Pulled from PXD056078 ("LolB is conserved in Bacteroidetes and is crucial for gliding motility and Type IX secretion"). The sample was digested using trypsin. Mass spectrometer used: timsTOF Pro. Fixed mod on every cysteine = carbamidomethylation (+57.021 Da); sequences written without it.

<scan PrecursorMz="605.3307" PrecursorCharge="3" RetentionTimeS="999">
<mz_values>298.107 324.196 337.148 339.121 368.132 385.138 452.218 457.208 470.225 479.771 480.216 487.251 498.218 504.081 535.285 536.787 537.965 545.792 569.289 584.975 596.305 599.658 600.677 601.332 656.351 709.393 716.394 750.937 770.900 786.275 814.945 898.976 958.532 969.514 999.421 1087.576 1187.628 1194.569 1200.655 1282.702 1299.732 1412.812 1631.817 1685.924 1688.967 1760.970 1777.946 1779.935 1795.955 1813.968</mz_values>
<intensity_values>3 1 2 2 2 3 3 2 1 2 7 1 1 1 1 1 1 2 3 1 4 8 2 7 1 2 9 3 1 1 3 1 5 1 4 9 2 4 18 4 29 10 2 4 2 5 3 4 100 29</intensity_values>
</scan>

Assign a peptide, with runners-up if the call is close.
QGESLVLENKPENTKK 99%

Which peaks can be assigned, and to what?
{"y6": 716.394, "y8": 958.532, "y8²⁺": 479.771, "y9": 1087.576, "y10": 1200.655, "y11": 1299.732, "y12": 1412.812, "y14²⁺": 814.945, "y15": 1685.924, "y5-H2O": 601.332, "y9-H2O²⁺": 535.285, "y11-NH3": 1282.702, "b3-NH3": 298.107, "b4-NH3": 385.138, "b5-NH3": 498.218, "b6-H2O": 596.305, "b7-H2O": 709.393, "p-NH3³⁺": 599.658, "p": 1813.968}

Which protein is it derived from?
tRNA-2-methylthio-N(6)-dimethylallyladenosine synthase (miaB, A5FIU2), residues 10 to 25.

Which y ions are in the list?
y6, y8, y9, y10, y11, y12, y14 and y15.

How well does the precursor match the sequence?
The theoretical value, m/z 605.3267, yields a relative error of +6.7 ppm.